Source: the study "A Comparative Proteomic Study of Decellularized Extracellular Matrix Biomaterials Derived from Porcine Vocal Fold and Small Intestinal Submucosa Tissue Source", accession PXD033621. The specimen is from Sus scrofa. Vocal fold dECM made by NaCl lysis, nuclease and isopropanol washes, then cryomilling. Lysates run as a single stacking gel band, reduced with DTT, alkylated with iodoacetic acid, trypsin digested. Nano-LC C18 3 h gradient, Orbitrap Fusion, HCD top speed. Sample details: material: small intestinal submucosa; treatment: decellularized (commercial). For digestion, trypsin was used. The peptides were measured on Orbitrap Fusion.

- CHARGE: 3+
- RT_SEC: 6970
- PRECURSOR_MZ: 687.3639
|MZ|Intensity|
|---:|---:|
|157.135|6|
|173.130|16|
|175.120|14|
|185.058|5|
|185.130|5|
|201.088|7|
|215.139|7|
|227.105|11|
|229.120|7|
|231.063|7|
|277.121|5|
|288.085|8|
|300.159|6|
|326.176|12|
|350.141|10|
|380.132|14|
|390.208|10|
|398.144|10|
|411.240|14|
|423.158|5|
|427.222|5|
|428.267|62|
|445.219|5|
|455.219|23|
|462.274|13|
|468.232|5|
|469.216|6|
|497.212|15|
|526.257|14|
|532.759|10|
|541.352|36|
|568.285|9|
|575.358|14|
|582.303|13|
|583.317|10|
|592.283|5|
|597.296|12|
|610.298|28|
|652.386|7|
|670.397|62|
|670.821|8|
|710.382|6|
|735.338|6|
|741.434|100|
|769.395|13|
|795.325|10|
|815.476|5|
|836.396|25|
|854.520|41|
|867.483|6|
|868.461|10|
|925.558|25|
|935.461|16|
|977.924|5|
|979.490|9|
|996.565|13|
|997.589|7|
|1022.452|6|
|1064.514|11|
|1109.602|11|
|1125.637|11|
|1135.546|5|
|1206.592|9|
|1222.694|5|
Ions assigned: {"175.12": "y1", "428.27": "y4", "541.35": "y5", "670.40": "y6", "741.43": "y7", "854.52": "y8", "925.56": "y9", "1125.64": "y11", "398.14": "b3", "497.21": "b4", "610.30": "b5", "836.40": "b7", "935.46": "b8", "1064.51": "b9", "1135.55": "b10", "1206.59": "b11", "411.24": "y4-NH3", "652.39": "y6-H2O", "380.13": "b3-H2O", "592.28": "b5-H2O", "469.22": "a4", "582.30": "a5", "157.14": "internal-AL-CO", "185.13": "internal-AL", "201.09": "internal-EA", "227.11": "internal-PE", "229.12": "internal-EV", "300.16": "internal-VEA", "326.18": "internal-PEV", "350.14": "internal-SM(diox)V", "455.22": "internal-PEVE", "526.26": "internal-PEVEA", "597.30": "internal-PEVEAA"}
Best match: FSM(diox)VLPEVEAALAEIPGVR
Estimated confidence: 85%
Other candidates: n/a
Modifications: dioxidation on M3
Molecular formula: C92H150N22O29S
Protein: Isochorismatase domain-containing protein 1 (ISOC1, A0A5G2QNV7)
Position in protein: 218-236
Species: Sus scrofa